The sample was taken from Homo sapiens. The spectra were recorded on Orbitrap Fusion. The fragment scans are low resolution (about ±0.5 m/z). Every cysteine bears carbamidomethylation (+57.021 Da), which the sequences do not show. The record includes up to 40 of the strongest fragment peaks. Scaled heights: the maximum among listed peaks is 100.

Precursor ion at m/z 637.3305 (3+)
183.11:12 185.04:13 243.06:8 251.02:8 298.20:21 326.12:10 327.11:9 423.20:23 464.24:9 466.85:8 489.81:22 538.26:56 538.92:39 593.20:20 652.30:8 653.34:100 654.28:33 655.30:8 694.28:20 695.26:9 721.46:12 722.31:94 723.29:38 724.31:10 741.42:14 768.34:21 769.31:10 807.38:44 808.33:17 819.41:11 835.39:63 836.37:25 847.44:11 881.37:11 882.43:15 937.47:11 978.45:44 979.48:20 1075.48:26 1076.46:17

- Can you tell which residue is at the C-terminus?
  R, arginine.

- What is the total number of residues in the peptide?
  The peptide is 16 residues long.

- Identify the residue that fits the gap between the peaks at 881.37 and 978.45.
  A difference of 97.08 is observed; it matches proline (P), residue mass 97.05.

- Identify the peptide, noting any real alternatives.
  1. R[Label:13C(6)15N(4)]APEEELPPLDPEEIR[Label:13C(6)15N(4)] (confident)

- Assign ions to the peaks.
  y5 653.34, b6 722.31, b7 835.39, y9^2 538.26, b14^2 807.38, y8 978.45, b6 iso1 723.29, y5 iso1 654.28, y9 1075.48, b7 iso1 836.37, y8^2 489.81, y2 298.20, y6 768.34, y8 iso1 979.48, a6 694.28, b5 593.20, y9 iso1 1076.46, y1 185.04, y7 881.37, y6 iso1 769.31, b4 464.24, b8^2 466.85

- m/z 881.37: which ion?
  The peak at m/z 881.37 comes from y7, that is, the last 7 residues (LDPEEIR), charge 1+.

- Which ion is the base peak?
  Assignment for m/z 653.34: y5, i.e. the last 5 residues (PEEIR), charge 1+.